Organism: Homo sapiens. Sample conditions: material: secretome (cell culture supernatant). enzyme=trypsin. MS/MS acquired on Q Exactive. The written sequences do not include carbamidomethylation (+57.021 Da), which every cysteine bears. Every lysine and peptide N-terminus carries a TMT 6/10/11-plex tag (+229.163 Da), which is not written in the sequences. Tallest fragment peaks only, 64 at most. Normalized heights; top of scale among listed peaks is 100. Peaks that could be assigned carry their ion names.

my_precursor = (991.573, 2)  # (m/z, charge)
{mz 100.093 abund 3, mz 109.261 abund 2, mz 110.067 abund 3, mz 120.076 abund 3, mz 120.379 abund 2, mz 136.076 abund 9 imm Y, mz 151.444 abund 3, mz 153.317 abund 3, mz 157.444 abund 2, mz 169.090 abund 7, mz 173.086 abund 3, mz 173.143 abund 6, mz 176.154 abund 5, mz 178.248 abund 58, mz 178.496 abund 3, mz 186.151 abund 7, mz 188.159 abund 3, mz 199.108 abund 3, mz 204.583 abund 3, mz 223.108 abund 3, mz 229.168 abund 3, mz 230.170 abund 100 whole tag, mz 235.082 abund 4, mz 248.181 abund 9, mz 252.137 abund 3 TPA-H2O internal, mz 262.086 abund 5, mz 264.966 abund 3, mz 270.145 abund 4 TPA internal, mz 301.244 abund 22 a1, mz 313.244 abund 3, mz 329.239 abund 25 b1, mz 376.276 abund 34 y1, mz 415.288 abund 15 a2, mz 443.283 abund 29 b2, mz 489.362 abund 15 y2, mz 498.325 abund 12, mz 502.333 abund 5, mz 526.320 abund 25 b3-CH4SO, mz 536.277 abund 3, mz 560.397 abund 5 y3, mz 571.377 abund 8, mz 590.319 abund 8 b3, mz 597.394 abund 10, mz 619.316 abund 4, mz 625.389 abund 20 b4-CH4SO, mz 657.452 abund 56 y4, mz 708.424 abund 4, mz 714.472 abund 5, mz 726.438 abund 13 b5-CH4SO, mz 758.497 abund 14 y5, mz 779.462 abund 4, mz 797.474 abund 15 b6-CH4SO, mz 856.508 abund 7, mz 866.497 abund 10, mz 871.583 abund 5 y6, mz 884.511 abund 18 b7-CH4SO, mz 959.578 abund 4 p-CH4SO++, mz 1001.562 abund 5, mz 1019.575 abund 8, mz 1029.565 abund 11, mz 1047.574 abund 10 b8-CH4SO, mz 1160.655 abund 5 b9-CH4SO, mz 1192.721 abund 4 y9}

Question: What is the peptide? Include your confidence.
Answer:
1. VNM(+15.99)VTASYITPALK - 99%

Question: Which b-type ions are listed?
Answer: b1, b2 and b3.

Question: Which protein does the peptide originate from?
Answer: Alpha-aminoadipic semialdehyde synthase, mitochondrial (AASS, Q9UDR5), residues 571 to 584.

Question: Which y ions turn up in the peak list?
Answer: y1, y2, y3, y4, y5, y6 and y9.

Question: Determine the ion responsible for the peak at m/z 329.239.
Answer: The peak at m/z 329.239 is the ion b1, which here means the first residue (V), charge 1+.